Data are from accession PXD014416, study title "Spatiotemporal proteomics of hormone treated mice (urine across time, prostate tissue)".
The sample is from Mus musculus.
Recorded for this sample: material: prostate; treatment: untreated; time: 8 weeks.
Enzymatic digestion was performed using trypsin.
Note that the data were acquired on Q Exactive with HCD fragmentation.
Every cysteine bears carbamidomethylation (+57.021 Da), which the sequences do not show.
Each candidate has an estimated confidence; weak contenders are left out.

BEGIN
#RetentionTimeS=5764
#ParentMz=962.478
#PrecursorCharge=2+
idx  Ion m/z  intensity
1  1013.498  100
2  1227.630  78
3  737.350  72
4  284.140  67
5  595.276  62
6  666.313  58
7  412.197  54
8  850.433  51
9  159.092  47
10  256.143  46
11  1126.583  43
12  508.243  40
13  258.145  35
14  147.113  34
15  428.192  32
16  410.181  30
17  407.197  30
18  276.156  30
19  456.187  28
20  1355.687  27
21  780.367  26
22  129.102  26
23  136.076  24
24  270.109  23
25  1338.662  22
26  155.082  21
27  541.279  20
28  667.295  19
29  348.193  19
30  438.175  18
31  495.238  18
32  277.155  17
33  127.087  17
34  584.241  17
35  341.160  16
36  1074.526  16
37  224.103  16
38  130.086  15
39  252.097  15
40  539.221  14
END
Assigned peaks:
147.113	y1
276.156	y2
407.197	y3
508.243	y4
595.276	y5
666.313	y6
737.350	y7
850.433	y8
1013.498	y9
1126.583	y10
1227.630	y11
1355.687	y12
1074.526	b9
129.102	y1-H2O
130.086	y1-NH3
1338.662	y12-NH3
780.367	b7-H2O
258.145	a3
127.087	int GP-CO
155.082	int GP
256.143	int PW-CO
270.109	int DGP
277.155	int IY
284.140	int PW
341.160	int GPW
348.193	int YLA
412.197	int PWQ
456.187	int DGPW
136.076	immonium Y
159.092	immonium W
Peptide candidates:
- IDGPWQTIYLAASTMEK (almost certain)
Modifications: none; Share of listed intensity explained: 85%; Bond coverage: 12 of 16; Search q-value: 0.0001; Protein's organism: Mus musculus; Observed mass: 1922.941 Da; Order taken from the database: I1-W5